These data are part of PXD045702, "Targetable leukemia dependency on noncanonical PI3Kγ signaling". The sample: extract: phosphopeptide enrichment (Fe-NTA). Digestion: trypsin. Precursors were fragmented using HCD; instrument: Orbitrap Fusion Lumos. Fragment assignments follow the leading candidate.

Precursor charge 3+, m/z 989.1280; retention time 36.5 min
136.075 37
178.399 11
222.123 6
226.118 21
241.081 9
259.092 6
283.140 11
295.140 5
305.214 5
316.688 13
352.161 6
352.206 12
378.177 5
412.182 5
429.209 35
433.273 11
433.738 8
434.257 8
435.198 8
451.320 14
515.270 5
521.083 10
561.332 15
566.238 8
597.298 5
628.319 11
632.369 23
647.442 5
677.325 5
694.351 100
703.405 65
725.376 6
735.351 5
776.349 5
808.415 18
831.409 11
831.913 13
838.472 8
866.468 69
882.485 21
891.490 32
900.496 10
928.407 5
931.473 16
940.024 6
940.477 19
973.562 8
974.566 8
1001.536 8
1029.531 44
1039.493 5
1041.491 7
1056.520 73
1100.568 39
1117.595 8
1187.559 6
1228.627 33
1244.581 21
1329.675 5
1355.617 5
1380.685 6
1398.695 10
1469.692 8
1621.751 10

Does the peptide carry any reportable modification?
Affirmative: a TMTpro tag on the N-terminus and phosphorylation on S10.

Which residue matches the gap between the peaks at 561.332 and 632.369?
Gap of 71.037 observed, consistent with residue mass 71.037 for alanine (A).

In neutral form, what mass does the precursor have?
Multiplying (m/z − 1.00728) by 3 gives a neutral mass of 2964.362 Da.

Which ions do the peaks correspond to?
y4 429.209
y6 +PA 597.298
y7 +P 694.351
y8 +H 831.409
y10 +PQ 1056.520
y11 +M 1187.559
y12 +G 1244.581
y14 +PQ 1469.692
y14++ 735.351
b1 +[+304.2071]-Q 433.273
b2 +Q 561.332
b3 +A 632.369
b4 +A 703.405
b5 +Y 866.468
b6 +Y 1029.531
b7 +A 1100.568
b8 +Q 1228.627
b9 +T 1329.675
y4-NH3 412.182
y7-NH3 677.325
y10-NH3 1039.493
y13-NH3 1355.617
b10-H3PO4 1398.695
a5 838.472
a6 1001.536
int(PQ) 226.118
int(PQG) 283.140
int(PQHPPA) 628.319
immonium Y 136.075
cleaved tag 305.214

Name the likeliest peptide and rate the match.
[+304.2071]-QQAAYYAQTS[+79.9663]PQGMPQHPPAPQGQ
Match probability: 98%

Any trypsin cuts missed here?
None present.

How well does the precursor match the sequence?
Error in ppm: +2.4 (calculated m/z 989.1256).

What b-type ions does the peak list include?
b1, b2, b3, b4, b5, b6, b7, b8 and b9.